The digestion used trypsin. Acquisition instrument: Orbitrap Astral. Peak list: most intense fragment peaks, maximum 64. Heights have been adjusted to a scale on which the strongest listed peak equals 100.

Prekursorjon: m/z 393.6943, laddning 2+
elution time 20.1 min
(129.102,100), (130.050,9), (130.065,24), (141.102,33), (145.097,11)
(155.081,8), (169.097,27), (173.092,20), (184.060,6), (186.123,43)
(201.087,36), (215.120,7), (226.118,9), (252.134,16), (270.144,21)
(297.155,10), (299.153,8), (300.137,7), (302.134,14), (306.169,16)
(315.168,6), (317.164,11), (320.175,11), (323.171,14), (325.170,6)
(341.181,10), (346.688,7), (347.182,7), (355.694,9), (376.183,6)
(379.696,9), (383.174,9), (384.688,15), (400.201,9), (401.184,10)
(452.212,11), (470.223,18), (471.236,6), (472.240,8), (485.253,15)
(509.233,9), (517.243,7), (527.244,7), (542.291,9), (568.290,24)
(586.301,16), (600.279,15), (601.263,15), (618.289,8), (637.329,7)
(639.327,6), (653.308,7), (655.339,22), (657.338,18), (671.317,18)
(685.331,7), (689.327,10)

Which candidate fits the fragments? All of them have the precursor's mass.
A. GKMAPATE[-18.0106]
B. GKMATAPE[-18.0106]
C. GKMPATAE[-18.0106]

Option C.

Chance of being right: 90%
Peak assignments: 130.050 [y1+], 201.087 [y2+], 302.134 [y3+], 470.223 [y5+], 601.263 [y6+], 186.123 [b2+], 317.164 [b3+], 485.253 [b5+], 586.301 [b6+], 657.338 [b7+], 452.212 [y5-H2O+], 169.097 [b2-NH3+], 299.153 [b3-H2O+], 300.137 [b3-NH3+], 568.290 [b6-H2O+], 639.327 [b7-H2O+], 384.688 [prec-H2O++], 252.134 [int(PAT-H2O)], 270.144 [int(PAT)], 341.181 [int(PATA)], 401.184 [int(MPAT)]